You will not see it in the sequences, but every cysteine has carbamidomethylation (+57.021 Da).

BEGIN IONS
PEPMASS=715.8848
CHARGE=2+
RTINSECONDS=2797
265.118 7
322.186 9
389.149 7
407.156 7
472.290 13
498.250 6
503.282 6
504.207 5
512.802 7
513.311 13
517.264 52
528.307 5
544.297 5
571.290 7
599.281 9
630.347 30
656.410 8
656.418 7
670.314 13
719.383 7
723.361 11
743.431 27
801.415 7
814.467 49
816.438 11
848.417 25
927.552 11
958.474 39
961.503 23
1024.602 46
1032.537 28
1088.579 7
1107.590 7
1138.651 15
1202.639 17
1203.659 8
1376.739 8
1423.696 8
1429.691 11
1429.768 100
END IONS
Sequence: EYNPIAILPGTDK
Est. probability: 70%
Competing matches: EYNPLAILPGTDK [30%]
Mass alone cannot separate the I and L versions.
Neutral mass: 1429.755 Da
Matched peaks (first sequence): 265.118 a2; 389.149 b3-H2O; 407.156 b3; 504.207 b4; 512.802 y10^2; 517.264 y5; 599.281 b5-H2O; 630.347 y6; 670.314 b6-H2O; 743.431 y7; 801.415 b7; 814.467 y8; 927.552 y9; 1024.602 y10; 1138.651 y11

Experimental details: Source species: Chryseobacterium nematophagum. The sample: material: culture supernatant (secreted proteins); time: overnight culture; extract: TCA precipitation. Cleaved with trypsin. MS/MS acquired on timsTOF HT.